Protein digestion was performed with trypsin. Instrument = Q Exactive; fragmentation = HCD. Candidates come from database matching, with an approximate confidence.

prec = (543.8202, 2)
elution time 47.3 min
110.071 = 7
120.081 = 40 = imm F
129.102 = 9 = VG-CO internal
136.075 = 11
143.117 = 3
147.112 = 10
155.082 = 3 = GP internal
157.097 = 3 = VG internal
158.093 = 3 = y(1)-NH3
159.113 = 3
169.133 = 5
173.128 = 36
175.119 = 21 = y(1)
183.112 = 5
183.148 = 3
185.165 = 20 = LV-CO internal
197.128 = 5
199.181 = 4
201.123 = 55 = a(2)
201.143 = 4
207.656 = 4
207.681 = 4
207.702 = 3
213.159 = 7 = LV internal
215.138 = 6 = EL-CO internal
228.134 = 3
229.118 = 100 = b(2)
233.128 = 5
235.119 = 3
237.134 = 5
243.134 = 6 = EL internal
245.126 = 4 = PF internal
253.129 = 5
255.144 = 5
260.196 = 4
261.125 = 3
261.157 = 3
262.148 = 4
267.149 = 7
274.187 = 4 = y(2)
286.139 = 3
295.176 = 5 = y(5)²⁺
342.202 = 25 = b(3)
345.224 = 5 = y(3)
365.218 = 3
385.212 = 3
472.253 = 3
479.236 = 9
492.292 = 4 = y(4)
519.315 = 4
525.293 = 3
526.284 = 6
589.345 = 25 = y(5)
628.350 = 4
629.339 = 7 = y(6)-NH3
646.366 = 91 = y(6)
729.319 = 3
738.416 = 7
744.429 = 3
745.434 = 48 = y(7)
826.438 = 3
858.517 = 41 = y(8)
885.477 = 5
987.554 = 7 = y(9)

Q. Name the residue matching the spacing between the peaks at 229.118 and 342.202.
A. That is a gap of 113.084, so it matches leucine or isoleucine (L/I) (residue mass 113.084).

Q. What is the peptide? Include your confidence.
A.
- VELVGPFAVR (99%)

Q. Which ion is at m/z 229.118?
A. The signal at m/z 229.118 corresponds to b(2), namely the first 2 residues (VE), charge 1+.

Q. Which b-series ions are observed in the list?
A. b2 and b3.

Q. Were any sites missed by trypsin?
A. Missed cleavages: none.

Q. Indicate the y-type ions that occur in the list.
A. y1, y2, y3, y4, y5, y6, y7, y8 and y9.